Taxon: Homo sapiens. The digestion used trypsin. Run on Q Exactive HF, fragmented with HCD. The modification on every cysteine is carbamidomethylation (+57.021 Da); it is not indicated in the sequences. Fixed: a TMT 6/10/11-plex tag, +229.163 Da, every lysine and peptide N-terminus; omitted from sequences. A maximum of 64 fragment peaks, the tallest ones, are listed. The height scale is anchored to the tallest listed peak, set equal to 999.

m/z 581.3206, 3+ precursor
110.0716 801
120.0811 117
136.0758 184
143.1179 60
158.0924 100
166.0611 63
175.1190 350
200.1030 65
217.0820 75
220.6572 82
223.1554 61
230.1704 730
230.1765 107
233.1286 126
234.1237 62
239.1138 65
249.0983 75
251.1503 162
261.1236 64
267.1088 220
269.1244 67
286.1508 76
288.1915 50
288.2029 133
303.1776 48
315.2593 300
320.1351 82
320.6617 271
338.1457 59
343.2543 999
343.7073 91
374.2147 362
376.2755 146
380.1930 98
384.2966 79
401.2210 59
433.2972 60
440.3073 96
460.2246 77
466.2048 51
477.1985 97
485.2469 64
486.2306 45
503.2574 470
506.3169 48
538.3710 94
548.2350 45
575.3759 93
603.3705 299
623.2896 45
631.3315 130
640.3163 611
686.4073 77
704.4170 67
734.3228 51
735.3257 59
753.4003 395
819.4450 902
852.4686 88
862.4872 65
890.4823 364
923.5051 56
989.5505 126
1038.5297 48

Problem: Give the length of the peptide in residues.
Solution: It contains 13 residues.

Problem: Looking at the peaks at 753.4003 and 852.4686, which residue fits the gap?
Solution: The gap comes to 99.0683. The residue that fits is valine (V), residue mass 99.0684.

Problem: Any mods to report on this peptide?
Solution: Nope.

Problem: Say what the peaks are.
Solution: 110.0716 (Imm-H) | 136.0758 (Imm-Y) | 158.0924 (y1-17) | 175.1190 (y1) | 200.1030 (AQ internal) | 217.0820 (TD internal) | 223.1554 (LH-28 internal) | 230.1704 (cleaved tag) | 233.1286 (PY-28 internal) | 239.1138 (HE-28 internal) | 249.0983 (HE-18 internal) | 251.1503 (LH internal) | 261.1236 (PY internal) | 267.1088 (HE internal) | 286.1508 (y2-17) | 303.1776 (y2) | 315.2593 (a1) | 320.1351 (HEA-18 internal) | 320.6617 (y5^2) | 338.1457 (HEA internal) | 343.2543 (b1) | 374.2147 (y3) | 380.1930 (LHE internal) | 440.3073 (b2) | 466.2048 (HEAQ internal) | 477.1985 (PYTD internal) | 485.2469 (y4-18) | 486.2306 (y4-17) | 503.2574 (y4) | 548.2350 (PYTDA internal) | 575.3759 (a3) | 603.3705 (b3) | 623.2896 (y5-17) | 640.3163 (y5) | 686.4073 (b4-18) | 704.4170 (b4) | 753.4003 (y6) | 819.4450 (b5) | 852.4686 (y7) | 862.4872 (a6) | 890.4823 (b6) | 923.5051 (y8) | 989.5505 (b7) | 1038.5297 (y9)

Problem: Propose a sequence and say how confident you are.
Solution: {"LPYTDAVLHEAQR": 0.99}

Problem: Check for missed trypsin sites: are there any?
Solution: There are none.

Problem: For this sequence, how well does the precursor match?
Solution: Using the theoretical m/z of 581.3193, one obtains an error of +2.2 ppm.

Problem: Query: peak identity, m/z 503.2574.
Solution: The m/z 503.2574 peak is y4, meaning the last 4 residues (EAQR), charge 1+.